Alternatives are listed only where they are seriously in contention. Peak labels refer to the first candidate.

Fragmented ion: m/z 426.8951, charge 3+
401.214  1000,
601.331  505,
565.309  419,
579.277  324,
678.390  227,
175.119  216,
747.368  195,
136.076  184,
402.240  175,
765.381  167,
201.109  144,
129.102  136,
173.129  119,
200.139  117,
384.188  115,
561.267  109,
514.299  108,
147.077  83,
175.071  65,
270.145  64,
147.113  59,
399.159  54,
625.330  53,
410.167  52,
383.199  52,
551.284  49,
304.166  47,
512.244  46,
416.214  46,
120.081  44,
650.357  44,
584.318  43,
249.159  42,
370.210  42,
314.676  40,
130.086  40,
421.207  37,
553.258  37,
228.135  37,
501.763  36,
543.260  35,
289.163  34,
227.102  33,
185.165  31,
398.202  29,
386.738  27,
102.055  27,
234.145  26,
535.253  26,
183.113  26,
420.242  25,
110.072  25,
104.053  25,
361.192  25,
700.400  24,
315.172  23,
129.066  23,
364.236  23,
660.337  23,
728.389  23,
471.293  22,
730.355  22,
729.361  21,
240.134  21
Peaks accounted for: 401.21 -> y3; 601.33 -> y5; 579.28 -> b5; 175.12 -> y1; 747.37 -> b7-18; 136.08 -> imm(Y); 765.38 -> b7; 201.11 -> y3^2; 384.19 -> y3-17; 561.27 -> b5-18; 514.30 -> y4; 551.28 -> a5; 416.21 -> b4; 421.21 -> int GTYV; 227.10 -> int PE; 398.20 -> b4-18; 102.06 -> imm(E); 700.40 -> y6; 660.34 -> b6-18; 240.13 -> b2-18
Ranked matches: {"KEGTYVSIPER": "99%"}
Precursor mass error: +1.5 ppm; Matched intensity: 56%; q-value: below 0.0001; Source protein: Small ribosomal subunit protein uS4 (rpsD, F0RF17); Protein positions: 173-183; Order taken from the database: K1-T4, P9-E10

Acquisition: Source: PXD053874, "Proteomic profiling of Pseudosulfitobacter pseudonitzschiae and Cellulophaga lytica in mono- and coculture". The study covers Cellulophaga lytica and Pseudosulfitobacter pseudonitzschiae. Protease: trypsin. Acquired on Orbitrap Exploris 480 with HCD.